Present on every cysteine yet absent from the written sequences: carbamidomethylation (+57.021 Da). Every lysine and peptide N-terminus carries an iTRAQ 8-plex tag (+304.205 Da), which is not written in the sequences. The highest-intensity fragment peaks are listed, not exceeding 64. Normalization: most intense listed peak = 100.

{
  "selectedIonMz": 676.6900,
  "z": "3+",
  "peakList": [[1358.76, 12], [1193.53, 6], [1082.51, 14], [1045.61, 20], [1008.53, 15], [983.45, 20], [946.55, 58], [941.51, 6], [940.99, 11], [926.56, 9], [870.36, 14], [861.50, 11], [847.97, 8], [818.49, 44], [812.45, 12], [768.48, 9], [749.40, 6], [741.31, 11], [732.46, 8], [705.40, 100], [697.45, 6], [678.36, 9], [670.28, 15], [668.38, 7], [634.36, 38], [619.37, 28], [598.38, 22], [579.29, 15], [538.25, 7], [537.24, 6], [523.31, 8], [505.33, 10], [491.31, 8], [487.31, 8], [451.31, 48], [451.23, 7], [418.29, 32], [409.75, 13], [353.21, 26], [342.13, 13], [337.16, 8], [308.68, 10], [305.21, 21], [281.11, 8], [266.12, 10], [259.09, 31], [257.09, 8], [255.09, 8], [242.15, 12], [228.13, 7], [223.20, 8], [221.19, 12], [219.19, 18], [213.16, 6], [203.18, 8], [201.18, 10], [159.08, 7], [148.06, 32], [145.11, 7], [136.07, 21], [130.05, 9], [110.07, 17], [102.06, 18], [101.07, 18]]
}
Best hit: ISEALQVLEAHQAGQ(deam)E (95%)
Calculated monoisotopic mass: 2027.0478 Da; Intensity explained: 60%; Bond coverage: 13 of 15; Measured neutral mass: 2027.048 Da; Order not shown by the fragments: H11-Q12, G14-Q15
Marked peaks: 101.07 (imm Q); 102.06 (imm E); 110.07 (imm H); 130.05 (y1-H2O+); 148.06 (y1+); 213.16 (VL internal); 228.13 (QV internal); 242.15 (LQ internal); 259.09 (y2-H2O+); 266.12 (HQ internal); 305.21 (intact tag); 337.16 (AHQ internal); 418.29 (b1+); 487.31 (b2-H2O+); 505.33 (b2+); 634.36 (b3+); 670.28 (y6+); 705.40 (b4+); 741.31 (y7+); 812.45 (b12++); 818.49 (b5+); 847.97 (b13++); 870.36 (y8+); 940.99 (b15++); 946.55 (b6+); 983.45 (y9+); 1045.61 (b7+); 1082.51 (y10+); 1193.53 (y11-NH3+); 1358.76 (b10+)

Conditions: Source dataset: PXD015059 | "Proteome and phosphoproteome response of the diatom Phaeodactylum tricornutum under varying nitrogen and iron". The sample under study is from Phaeodactylum tricornutum. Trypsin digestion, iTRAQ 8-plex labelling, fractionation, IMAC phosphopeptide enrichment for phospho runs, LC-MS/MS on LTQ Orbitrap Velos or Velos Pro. The peptides result from digestion with trypsin. MS/MS acquired on LTQ Orbitrap Velos.